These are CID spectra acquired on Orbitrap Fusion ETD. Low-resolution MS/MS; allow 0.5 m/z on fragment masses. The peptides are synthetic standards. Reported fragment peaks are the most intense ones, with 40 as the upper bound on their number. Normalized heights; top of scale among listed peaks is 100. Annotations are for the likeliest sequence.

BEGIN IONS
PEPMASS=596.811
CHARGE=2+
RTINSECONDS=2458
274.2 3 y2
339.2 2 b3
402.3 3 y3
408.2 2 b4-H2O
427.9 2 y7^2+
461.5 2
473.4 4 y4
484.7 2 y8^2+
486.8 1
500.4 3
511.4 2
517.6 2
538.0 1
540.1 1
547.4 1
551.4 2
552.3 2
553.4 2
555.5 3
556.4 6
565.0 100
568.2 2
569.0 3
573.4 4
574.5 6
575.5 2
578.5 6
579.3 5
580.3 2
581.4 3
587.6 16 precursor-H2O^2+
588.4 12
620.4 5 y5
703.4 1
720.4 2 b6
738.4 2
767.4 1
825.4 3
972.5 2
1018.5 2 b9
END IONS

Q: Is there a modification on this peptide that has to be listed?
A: Reportable modification: yes; cyclisation to pyroglutamate on the N-terminus and oxidation on M5.

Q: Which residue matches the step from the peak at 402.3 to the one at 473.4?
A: The residue matching the gap of 71.1 is alanine (A), residue mass 71.0.

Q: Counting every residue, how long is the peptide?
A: The peptide has 10 residues.

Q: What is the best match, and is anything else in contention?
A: (pyro)-QLNSM(ox)FAKVR - 99%